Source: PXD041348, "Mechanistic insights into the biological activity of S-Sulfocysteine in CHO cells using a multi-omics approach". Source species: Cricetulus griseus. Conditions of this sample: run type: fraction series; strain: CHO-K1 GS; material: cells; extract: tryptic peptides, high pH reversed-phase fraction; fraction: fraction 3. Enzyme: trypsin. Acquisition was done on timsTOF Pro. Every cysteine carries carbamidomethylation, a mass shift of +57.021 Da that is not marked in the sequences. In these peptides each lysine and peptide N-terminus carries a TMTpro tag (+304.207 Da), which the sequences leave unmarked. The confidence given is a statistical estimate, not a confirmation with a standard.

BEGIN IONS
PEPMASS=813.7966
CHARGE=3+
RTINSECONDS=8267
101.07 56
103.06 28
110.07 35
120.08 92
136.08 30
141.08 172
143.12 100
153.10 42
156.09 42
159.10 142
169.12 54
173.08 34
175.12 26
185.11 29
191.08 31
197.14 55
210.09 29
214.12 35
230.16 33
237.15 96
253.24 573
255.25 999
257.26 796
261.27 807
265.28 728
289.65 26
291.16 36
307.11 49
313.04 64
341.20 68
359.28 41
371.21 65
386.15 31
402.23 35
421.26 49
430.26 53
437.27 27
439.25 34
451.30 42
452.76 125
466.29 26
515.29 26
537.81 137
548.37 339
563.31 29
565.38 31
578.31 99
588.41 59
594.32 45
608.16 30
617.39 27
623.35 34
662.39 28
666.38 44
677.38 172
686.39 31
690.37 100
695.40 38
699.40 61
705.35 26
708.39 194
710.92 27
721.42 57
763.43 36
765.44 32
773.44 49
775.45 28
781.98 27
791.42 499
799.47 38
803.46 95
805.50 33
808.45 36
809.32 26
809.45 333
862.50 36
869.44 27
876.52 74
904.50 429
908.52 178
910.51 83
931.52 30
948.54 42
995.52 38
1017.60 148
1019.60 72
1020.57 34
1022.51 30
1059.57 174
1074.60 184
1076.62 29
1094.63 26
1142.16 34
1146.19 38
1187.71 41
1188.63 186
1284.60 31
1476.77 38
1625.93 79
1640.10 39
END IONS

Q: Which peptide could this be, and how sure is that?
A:
#1 GSEVNIIGIGTSVVTCPK (prob. 99%)

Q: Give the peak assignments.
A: {"y2": 548.37, "b3": 578.31, "b4": 677.38, "y3": 708.39, "a5": 763.43, "b5": 791.42, "y4": 809.45, "a6": 876.52, "b6": 904.50, "y5": 908.52, "b7": 1017.60, "b8": 1074.60, "y7-H2O": 1076.62, "y7": 1094.63, "b9": 1187.71}

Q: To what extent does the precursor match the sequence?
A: The mass error is -0.8 ppm, as the calculated m/z is 813.7973.